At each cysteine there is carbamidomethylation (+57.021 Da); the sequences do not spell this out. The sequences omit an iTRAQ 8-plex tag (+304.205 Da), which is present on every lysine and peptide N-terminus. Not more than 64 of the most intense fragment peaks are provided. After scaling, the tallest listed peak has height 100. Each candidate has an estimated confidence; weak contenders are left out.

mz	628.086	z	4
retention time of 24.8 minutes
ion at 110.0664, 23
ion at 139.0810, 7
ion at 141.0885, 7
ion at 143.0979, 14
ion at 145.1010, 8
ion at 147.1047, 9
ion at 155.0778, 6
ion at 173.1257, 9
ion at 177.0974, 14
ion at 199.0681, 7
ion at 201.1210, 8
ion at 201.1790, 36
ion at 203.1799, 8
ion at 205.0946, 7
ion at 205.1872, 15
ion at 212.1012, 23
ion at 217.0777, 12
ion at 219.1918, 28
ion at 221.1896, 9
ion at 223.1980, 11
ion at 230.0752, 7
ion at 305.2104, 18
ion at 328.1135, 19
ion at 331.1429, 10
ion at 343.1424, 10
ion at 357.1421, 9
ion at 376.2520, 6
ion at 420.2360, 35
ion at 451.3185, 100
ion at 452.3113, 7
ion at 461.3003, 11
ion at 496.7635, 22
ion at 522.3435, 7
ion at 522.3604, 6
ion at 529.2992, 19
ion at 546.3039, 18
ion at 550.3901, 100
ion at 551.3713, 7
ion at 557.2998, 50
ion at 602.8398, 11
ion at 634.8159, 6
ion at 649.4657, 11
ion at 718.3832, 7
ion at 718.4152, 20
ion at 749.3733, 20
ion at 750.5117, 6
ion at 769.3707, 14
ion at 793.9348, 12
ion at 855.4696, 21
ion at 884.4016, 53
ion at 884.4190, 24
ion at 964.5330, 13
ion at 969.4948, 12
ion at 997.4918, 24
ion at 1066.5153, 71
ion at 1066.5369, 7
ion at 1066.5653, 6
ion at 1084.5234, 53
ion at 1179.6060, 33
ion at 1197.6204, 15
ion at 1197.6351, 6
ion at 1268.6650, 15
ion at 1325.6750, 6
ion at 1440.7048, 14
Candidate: DHPDDISLAGDGFDTVVK
How sure: 0.99
PTMs: only the fixed ones
Elemental formula: C96[13C]14H173N27[15N]2O37
Theoretical neutral mass: 2508.2958 Da
Precursor neutral mass: 2508.315 Da
Order not fixed by the main ion series: P3-D4, F13-D14
Matched peaks:
ion at 110.0664, 23 <n/a>
ion at 139.0810, 7 <n/a>
ion at 141.0885, 7 <n/a>
ion at 143.0979, 14 <n/a>
ion at 145.1010, 8 <n/a>
ion at 147.1047, 9 <n/a>
ion at 155.0778, 6 <n/a>
ion at 173.1257, 9 <n/a>
ion at 177.0974, 14 <n/a>
ion at 199.0681, 7 <n/a>
ion at 201.1210, 8 <n/a>
ion at 201.1790, 36 <n/a>
ion at 203.1799, 8 <n/a>
ion at 205.0946, 7 <n/a>
ion at 205.1872, 15 <n/a>
ion at 212.1012, 23 <n/a>
ion at 217.0777, 12 <n/a>
ion at 219.1918, 28 <n/a>
ion at 221.1896, 9 <n/a>
ion at 223.1980, 11 <n/a>
ion at 230.0752, 7 <n/a>
ion at 305.2104, 18 <n/a>
ion at 328.1135, 19 <int(PDD)>
ion at 331.1429, 10 <n/a>
ion at 343.1424, 10 <n/a>
ion at 357.1421, 9 <n/a>
ion at 376.2520, 6 <n/a>
ion at 420.2360, 35 <b1>
ion at 451.3185, 100 <y1>
ion at 452.3113, 7 <n/a>
ion at 461.3003, 11 <n/a>
ion at 496.7635, 22 <n/a>
ion at 522.3435, 7 <n/a>
ion at 522.3604, 6 <n/a>
ion at 529.2992, 19 <a2>
ion at 546.3039, 18 <n/a>
ion at 550.3901, 100 <y2>
ion at 551.3713, 7 <n/a>
ion at 557.2998, 50 <b2>
ion at 602.8398, 11 <n/a>
ion at 634.8159, 6 <b9(2+)>
ion at 649.4657, 11 <y3>
ion at 718.3832, 7 <n/a>
ion at 718.4152, 20 <n/a>
ion at 749.3733, 20 <b12(2+)>
ion at 750.5117, 6 <y4>
ion at 769.3707, 14 <b4>
ion at 793.9348, 12 <n/a>
ion at 855.4696, 21 <n/a>
ion at 884.4016, 53 <b5>
ion at 884.4190, 24 <n/a>
ion at 964.5330, 13 <n/a>
ion at 969.4948, 12 <a6>
ion at 997.4918, 24 <b6>
ion at 1066.5153, 71 <b7-18>
ion at 1066.5369, 7 <n/a>
ion at 1066.5653, 6 <n/a>
ion at 1084.5234, 53 <b7>
ion at 1179.6060, 33 <b8-18>
ion at 1197.6204, 15 <b8>
ion at 1197.6351, 6 <n/a>
ion at 1268.6650, 15 <b9>
ion at 1325.6750, 6 <b10>
ion at 1440.7048, 14 <b11>

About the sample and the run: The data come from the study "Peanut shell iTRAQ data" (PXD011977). Sample from Arachis hypogaea. Conditions of this sample: run type: fraction series; material: shell; extract: high-pH reversed-phase peptide fraction; itraq channels: mixed treatment conditions. Protease: trypsin. The spectra were recorded on TripleTOF 5600.